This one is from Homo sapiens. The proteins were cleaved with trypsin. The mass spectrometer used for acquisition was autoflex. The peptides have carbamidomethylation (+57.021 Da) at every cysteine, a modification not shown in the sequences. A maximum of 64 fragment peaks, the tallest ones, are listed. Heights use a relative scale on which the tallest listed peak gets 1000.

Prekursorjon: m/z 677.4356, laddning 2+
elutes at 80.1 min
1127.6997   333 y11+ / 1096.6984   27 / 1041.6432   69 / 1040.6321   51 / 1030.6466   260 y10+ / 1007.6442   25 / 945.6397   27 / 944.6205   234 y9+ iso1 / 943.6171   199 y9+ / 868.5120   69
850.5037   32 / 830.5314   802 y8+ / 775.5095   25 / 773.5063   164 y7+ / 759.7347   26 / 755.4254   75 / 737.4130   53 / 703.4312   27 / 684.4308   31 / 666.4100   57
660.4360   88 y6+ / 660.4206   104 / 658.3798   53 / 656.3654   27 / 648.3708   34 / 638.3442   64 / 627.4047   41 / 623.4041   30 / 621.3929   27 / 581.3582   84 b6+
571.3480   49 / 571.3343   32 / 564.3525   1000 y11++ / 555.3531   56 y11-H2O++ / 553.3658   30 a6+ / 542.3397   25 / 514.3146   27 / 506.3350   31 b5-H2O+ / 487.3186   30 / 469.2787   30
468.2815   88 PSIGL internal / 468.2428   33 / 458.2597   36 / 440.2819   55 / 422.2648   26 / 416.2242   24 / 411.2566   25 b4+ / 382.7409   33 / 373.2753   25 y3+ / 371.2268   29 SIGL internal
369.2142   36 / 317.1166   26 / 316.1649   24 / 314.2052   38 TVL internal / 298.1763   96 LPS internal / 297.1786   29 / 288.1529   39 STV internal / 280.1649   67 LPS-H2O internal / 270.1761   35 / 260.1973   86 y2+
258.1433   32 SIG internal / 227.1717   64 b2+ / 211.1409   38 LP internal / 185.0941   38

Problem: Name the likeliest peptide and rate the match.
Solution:
1) LLPSIGLSTVLLK [high, 99%]

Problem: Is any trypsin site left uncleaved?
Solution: Missed cleavages: none.

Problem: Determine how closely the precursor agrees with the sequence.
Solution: The deviation from the calculated m/z of 677.4394 is -5.6 ppm.